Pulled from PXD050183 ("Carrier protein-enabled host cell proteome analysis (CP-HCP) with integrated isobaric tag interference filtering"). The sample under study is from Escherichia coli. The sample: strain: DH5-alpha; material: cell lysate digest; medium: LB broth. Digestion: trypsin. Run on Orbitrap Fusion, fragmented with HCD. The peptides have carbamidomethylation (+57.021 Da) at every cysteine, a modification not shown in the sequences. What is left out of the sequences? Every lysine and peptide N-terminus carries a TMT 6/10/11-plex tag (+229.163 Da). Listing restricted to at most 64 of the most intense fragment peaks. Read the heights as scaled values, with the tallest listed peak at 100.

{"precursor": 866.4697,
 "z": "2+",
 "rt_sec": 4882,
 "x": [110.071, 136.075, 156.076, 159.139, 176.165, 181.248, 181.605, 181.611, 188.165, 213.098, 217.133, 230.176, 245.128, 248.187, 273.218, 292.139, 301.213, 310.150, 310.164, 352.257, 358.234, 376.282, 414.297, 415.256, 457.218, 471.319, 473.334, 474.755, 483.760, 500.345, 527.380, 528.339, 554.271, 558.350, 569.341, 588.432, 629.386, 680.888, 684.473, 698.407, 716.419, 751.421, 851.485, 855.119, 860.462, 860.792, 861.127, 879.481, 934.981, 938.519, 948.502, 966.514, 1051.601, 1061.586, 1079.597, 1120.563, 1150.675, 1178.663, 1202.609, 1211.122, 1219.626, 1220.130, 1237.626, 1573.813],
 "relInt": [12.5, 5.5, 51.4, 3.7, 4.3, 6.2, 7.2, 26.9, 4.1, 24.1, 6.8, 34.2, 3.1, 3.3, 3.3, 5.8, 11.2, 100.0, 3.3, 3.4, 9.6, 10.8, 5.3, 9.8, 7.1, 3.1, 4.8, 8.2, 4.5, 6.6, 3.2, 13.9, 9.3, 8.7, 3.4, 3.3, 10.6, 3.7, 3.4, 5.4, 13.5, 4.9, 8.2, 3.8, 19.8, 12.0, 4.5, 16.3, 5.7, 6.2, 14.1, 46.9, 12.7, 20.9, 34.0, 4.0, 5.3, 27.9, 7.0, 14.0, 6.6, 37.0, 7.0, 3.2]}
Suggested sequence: QGITSYSLVPFPGH [high]
Modifications: only the fixed ones
Formula: C78[13C]4H123N18[15N]O22
Mass error: +3.1 ppm
Matched intensity: 62%
Cleavages seen: 13 of 13
Source protein: Adenine phosphoribosyltransferase (apt, Q8XD48)
Organism: Escherichia coli
Order taken from the database: none
Interpreted peaks: {"156.076": "y1", "213.098": "y2", "310.150": "y3", "457.218": "y4", "554.271": "y5", "358.234": "b1", "415.256": "b2", "528.339": "b3", "629.386": "b4", "716.419": "b5", "879.481": "b6", "966.514": "b7", "1079.597": "b8", "1178.663": "b9", "292.139": "y3-H2O", "698.407": "b5-H2O", "948.502": "b7-H2O", "1061.586": "b8-H2O", "500.345": "a3", "851.485": "a6", "938.519": "a7", "1051.601": "a8", "1150.675": "a9", "217.133": "internal PF-CO", "245.128": "internal PF", "110.071": "immonium H", "136.075": "immonium Y"}